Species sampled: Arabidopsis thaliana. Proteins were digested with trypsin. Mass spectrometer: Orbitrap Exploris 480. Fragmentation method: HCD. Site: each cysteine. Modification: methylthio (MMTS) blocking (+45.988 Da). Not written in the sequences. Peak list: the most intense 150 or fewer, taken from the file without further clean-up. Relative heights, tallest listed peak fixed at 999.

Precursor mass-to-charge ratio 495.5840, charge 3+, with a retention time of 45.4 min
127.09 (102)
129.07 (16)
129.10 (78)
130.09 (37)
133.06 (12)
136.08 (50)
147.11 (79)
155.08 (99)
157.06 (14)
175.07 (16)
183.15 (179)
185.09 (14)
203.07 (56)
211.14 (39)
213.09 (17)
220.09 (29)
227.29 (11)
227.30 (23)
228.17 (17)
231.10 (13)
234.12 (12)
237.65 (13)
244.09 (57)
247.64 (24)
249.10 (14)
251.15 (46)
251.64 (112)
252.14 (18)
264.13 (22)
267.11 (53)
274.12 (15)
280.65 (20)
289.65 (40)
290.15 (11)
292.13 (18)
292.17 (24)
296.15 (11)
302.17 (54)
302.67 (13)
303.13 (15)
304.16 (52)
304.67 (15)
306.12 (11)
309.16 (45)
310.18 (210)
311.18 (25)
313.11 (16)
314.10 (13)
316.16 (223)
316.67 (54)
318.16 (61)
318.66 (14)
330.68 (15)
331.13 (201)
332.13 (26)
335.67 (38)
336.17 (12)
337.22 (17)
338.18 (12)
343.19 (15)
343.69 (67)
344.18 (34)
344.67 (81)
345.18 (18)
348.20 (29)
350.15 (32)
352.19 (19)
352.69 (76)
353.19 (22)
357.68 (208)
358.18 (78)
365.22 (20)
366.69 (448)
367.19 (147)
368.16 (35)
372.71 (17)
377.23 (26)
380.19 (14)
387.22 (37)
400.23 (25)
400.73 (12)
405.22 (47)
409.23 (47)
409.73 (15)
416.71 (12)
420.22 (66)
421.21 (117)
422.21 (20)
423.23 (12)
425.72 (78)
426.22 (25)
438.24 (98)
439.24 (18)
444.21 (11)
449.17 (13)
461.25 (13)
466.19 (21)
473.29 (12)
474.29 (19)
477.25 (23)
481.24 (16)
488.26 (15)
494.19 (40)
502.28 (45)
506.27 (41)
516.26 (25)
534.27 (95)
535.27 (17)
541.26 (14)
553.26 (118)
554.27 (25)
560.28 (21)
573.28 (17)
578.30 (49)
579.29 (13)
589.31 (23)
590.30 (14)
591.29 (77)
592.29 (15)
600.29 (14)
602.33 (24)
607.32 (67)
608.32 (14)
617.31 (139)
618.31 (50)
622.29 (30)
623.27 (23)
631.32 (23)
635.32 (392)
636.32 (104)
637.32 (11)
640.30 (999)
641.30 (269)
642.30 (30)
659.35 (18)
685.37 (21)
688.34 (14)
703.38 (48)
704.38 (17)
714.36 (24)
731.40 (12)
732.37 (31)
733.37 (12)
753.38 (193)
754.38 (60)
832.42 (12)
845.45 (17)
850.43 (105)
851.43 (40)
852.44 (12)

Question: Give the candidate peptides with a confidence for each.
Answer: GPLHETPISDQYK [firm]

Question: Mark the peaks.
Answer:
ion	m/z
a2	127.09
y1-H2O	129.10
y1-NH3	130.09
imm(Y)	136.08
y1	147.11
b2	155.08
internal-SD-CO	175.07
internal-PL-CO	183.15
internal-SD	203.07
internal-PL	211.14
internal-ET-H2O	213.09
internal-ET	231.10
internal-DQ	244.09
internal-HE-H2O	249.10
internal-LH	251.15
internal-QY-CO	264.13
internal-HE	267.11
internal-QY	292.13
y2-H2O	292.17
b6-H2O(2+)	309.16
y2	310.18
y2 isotope	311.18
internal-SDQ-H2O	313.11
b6(2+)	318.16
b6(2+) isotope	318.66
internal-SDQ	331.13
internal-SDQ isotope	332.13
internal-PLH	348.20
internal-HET-H2O	350.15
b7-H2O(2+)	357.68
b7-H2O(2+) isotope	358.18
b7(2+)	366.69
b7(2+) isotope	367.19
internal-HET	368.16
a4	377.23
internal-LHE	380.19
b4	405.22
y7-H2O(2+)	416.71
y3-H2O	420.22
y3-NH3	421.21
y3-NH3 isotope	422.21
b8(2+)	423.23
y7(2+)	425.72
y7(2+) isotope	426.22
y3	438.24
y3 isotope	439.24
internal-ISDQ	444.21
internal-PLHE	477.25
internal-LHET	481.24
internal-SDQY	494.19
a5	506.27
b5-H2O	516.26
b5	534.27
b5 isotope	535.27
internal-PISDQ	541.26
y4	553.26
y4 isotope	554.27
internal-PLHET	578.30
y10-H2O(2+)	600.29
a6	607.32
a6 isotope	608.32
b6-H2O	617.31
b6-H2O isotope	618.31
y5-H2O	622.29
y5-NH3	623.27
b6	635.32
b6 isotope	636.32
b6 2nd isotope	637.32
y5	640.30
y5 isotope	641.30
y5 2nd isotope	642.30
y12(2+)	714.36
b7	732.37
b7 isotope	733.37
y6	753.38
y6 isotope	754.38
y7-H2O	832.42
b8	845.45
y7	850.43
y7 isotope	851.43
y7 2nd isotope	852.44

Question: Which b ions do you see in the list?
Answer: b2, b4, b5, b6, b7 and b8.

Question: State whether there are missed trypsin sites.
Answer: No site was missed.